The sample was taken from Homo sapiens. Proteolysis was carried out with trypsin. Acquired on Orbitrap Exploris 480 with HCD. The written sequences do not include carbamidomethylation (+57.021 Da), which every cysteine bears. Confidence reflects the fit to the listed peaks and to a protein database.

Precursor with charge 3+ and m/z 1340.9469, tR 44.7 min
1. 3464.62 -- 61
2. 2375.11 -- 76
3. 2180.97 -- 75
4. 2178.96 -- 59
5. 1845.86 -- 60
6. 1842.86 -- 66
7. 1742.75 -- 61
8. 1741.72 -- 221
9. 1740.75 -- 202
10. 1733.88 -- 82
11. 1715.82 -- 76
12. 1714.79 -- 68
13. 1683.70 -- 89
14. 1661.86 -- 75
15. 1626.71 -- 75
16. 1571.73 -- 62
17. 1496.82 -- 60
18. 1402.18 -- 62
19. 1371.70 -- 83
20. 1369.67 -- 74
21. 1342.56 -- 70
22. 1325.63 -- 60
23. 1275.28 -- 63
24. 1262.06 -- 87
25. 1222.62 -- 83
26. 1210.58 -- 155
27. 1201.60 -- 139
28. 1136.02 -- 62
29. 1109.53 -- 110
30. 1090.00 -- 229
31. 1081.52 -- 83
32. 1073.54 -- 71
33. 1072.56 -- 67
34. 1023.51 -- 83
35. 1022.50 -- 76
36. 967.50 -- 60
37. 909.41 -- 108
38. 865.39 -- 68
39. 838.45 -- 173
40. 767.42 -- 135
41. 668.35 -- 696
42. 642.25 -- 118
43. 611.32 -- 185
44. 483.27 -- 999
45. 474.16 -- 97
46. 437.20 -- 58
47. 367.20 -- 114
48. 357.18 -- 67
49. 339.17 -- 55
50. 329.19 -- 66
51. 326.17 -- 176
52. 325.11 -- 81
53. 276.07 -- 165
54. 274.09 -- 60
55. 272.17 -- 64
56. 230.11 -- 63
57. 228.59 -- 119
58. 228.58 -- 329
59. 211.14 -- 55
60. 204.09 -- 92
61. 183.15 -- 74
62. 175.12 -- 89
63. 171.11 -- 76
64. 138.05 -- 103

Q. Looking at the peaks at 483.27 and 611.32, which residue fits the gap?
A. The match is glutamine (Q): gap 128.05, residue mass 128.06.

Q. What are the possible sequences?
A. DCPTPAPGLLSLSCMLEPLDLGGGDEDENEAVGQPGGPR 99%

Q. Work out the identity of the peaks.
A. 175.12 y(1); 272.17 y(2); 329.19 y(3); 483.27 y(5); 611.32 y(6); 668.35 y(7); 767.42 y(8); 838.45 y(9); 967.50 y(10); 1210.58 y(12); 1325.63 y(13); 1626.71 y(16); 1683.70 y(17); 1740.75 y(18); 2178.96 y(22); 1090.00 y(22)(2+); 276.07 b(2); 474.16 b(4); 642.25 b(6); 909.41 b(9); 1022.50 b(10); 1109.53 b(11); 1222.62 b(12); 1842.86 b(17); 326.17 y(7)-17(2+); 171.11 int. GL; 183.15 int. PL-28; 211.14 int. PL; 357.18 int. EAVG; 367.20 int. PTPA; 1023.51 b(10) iso1

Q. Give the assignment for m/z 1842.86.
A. m/z 1842.86 is b(17): the first 17 residues (DCPTPAPGLLSLSCMLE), charge 1+.

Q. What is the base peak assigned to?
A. The identity of the m/z 483.27 peak is y(5): the last 5 residues (PGGPR), charge 1+.